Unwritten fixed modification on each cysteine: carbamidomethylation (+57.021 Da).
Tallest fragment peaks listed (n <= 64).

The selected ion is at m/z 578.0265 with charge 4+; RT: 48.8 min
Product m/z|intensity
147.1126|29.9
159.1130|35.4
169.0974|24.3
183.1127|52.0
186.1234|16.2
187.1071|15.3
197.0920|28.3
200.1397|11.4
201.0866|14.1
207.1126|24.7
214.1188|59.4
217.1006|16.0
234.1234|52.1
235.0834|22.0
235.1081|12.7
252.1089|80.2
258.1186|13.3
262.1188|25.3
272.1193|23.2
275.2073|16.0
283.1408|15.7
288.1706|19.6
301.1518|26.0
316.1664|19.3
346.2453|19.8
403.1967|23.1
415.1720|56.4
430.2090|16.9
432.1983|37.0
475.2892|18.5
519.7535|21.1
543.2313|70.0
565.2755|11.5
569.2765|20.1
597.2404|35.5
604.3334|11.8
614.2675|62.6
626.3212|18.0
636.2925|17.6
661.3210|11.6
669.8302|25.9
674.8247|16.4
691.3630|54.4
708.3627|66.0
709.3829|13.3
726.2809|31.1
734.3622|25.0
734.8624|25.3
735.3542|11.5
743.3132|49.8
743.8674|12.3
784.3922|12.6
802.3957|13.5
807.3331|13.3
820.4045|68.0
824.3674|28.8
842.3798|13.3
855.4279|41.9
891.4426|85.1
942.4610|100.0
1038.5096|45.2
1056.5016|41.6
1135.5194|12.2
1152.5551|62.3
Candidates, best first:
1. NHYQAEVFS[Dehydrated]VNFAESEEAKK - 65%
Fragment annotation: 147.11 y1, 169.10 int. S[Dehydrated]V, 186.12 int. VN-CO, 200.14 int. AK, 201.09 int. AE, 214.12 int. VN, 234.12 int. NF-CO, 235.08 b2-NH3, 252.11 b2, 262.12 int. NF, 272.12 b4++, 275.21 y2, 283.14 int. S[Dehydrated]VN, 316.17 int. VFS[Dehydrated], 346.25 y3, 415.17 b3, 430.21 int. FS[Dehydrated]VN, 475.29 y4, 519.75 y9++, 543.23 b4, 597.24 b5-NH3, 604.33 y5, 614.27 b5, 626.32 y11++, 636.29 b11++, 691.36 y6, 726.28 b6-NH3, 734.36 y13++, 734.86 y13++ 13C, 743.31 b6, 802.40 y7-H2O, 820.40 y7, 824.37 b7-H2O, 842.38 b7, 891.44 y8, 1038.51 y9, 1135.52 y10-NH3, 1152.56 y10

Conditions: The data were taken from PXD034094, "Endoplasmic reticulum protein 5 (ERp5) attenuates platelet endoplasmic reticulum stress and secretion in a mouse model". The sample originates from Mus musculus. Experimental condition: genotype: wild type; material: platelet releasate; treatment: thrombin 0.5 U/ml; time: 5 min; sex: male. The peptides result from digestion with trypsin. These are HCD spectra acquired on Q Exactive HF.